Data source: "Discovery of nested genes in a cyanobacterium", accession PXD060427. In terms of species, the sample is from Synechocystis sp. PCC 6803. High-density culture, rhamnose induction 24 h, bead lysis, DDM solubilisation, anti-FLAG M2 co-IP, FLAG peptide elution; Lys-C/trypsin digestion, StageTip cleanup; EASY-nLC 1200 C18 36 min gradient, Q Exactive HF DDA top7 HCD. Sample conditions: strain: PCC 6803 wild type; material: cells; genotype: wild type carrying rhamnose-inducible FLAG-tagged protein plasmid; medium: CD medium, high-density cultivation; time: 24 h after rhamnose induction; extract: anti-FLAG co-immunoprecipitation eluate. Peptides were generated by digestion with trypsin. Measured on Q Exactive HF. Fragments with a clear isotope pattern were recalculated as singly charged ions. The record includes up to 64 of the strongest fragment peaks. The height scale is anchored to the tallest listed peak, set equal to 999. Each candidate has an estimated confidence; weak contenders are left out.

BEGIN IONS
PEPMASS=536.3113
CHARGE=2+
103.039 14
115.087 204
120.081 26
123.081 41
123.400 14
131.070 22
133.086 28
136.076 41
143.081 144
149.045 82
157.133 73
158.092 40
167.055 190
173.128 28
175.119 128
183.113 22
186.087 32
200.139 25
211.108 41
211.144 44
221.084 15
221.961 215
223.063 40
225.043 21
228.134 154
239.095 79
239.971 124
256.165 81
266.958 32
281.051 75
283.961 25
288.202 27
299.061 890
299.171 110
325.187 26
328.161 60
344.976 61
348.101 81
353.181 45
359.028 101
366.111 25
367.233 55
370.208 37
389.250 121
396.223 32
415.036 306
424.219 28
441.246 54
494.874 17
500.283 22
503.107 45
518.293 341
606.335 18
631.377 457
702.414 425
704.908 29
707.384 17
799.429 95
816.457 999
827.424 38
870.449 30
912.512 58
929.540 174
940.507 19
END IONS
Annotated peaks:
mz,ion
175.119,y1 +R
288.202,y2 +L
389.250,y3 +T
518.293,y4 +E
631.377,y5 +L
702.414,y6 +A
816.457,y7 +N
929.540,y8 +I
143.081,b2 +AA
256.165,b3 +I
370.208,b4 +N
441.246,b5 +A
158.092,y1-NH3
500.283,y4-H2O
799.429,y7-NH3
912.512,y8-NH3
353.181,b4-NH3
424.219,b5-NH3
115.087,a2
186.087,int. NA
200.139,int. IN-CO
228.134,int. IN
299.171,int. AIN
Assignment: AAINALETLR
Probability correct: 0.99
Not ruled out: nothing close
Modifications: none
Matched intensity: 55%
Protein: Small ribosomal subunit protein uS5 (rpsE, P73304)
Residues: 146-155
Species: Synechocystis sp.
Neutral mass: 1070.608 Da
Order not fixed by the main ion series: none